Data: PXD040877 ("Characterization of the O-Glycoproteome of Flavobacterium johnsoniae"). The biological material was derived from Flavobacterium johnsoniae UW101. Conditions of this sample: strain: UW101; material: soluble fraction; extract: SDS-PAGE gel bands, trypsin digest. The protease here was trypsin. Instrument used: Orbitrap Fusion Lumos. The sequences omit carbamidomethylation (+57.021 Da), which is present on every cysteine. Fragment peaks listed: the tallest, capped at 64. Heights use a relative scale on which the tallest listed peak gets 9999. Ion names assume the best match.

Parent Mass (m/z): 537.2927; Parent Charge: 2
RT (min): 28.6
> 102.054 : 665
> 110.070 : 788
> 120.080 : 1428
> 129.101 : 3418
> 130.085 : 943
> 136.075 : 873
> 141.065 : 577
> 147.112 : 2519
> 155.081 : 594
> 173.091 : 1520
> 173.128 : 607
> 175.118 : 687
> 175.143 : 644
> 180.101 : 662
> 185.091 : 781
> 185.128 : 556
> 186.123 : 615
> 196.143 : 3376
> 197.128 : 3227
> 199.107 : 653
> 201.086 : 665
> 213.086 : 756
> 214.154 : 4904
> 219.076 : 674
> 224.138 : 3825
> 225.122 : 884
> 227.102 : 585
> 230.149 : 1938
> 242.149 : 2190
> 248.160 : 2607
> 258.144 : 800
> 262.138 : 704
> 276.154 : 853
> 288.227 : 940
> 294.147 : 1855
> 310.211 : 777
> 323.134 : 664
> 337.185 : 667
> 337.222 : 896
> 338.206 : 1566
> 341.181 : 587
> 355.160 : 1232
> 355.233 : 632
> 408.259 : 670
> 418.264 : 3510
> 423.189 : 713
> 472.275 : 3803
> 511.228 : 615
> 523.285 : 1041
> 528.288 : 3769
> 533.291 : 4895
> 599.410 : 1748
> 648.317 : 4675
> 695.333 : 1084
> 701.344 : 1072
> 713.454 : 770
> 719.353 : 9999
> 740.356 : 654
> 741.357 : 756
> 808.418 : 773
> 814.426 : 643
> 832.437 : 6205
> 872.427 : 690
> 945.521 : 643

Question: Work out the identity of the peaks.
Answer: 129.101 y1-H2O | 130.085 y1-NH3 | 147.112 y1 | 185.128 IA internal | 214.154 a2 | 224.138 b2-H2O | 225.122 b2-NH3 | 230.149 y2-H2O | 242.149 b2 | 248.160 y2 | 258.144 y5-H2O²⁺ | 337.222 b3-H2O | 338.206 b3-NH3 | 355.233 b3 | 408.259 b4-H2O | 418.264 y4 | 523.285 b5-H2O | 528.288 precursor-H2O²⁺ | 533.291 y5 | 648.317 y6 | 695.333 b7-H2O | 701.344 y7-H2O | 719.353 y7 | 808.418 b8-H2O | 814.426 y8-H2O | 832.437 y8 | 945.521 y9

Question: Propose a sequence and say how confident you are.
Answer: QLIADN[Deamidated]GLTK (confidence 99%)

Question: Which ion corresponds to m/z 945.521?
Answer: The identity of the m/z 945.521 peak is y9: the last 9 residues (LIADNGLTK), charge 1+.